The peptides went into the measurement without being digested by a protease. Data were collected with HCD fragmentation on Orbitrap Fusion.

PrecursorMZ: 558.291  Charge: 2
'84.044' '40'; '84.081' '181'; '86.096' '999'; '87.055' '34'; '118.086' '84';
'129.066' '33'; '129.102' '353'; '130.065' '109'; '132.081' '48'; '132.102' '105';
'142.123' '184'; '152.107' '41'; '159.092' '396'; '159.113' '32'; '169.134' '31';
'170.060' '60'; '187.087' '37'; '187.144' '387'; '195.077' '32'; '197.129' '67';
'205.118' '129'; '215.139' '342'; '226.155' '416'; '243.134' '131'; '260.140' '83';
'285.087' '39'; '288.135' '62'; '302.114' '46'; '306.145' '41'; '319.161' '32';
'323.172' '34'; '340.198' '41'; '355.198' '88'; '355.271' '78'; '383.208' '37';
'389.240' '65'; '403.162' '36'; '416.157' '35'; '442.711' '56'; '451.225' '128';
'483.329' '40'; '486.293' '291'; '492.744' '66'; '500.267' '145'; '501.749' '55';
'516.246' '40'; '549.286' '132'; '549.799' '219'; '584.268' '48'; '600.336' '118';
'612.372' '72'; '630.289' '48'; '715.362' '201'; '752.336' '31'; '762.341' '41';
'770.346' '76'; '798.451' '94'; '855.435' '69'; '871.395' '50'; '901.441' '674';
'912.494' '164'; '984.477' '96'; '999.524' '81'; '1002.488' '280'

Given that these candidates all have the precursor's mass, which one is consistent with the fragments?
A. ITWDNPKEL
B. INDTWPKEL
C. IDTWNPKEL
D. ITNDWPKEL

Answer: A

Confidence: confident
Matched peaks:
  132.10 y1
  389.24 y3
  486.29 y4
  600.34 y5
  715.36 y6
  901.44 y7
  451.23 y7++
  1002.49 y8
  501.75 y8++
  215.14 b2
  516.25 b4
  630.29 b5
  855.44 b7
  984.48 b8
  492.74 b8++
  243.13 y2-H2O
  442.71 y7-NH3++
  197.13 b2-H2O
  383.21 b3-H2O
  187.14 a2
  549.29 precursor-H2O++
  226.16 internal PK
  260.14 internal TW-CO
  288.14 internal TW
  302.11 internal WD
  340.20 internal NPK
  355.20 internal PKE
  403.16 internal TWD
  416.16 internal WDN
  84.04 Imm-E-H2O
  84.08 Imm-K-NH3
  86.10 Imm-L/I
  87.06 Imm-N
  159.09 Imm-W
Likely interfering peptide: KLIQEWNSV (2+, m/z 558.81): y1 118.09, y2 205.12, y3 319.16, b3 355.27, b4 483.33, b5 612.37, y6 762.34, b6 798.45, b7 912.49, b8 999.52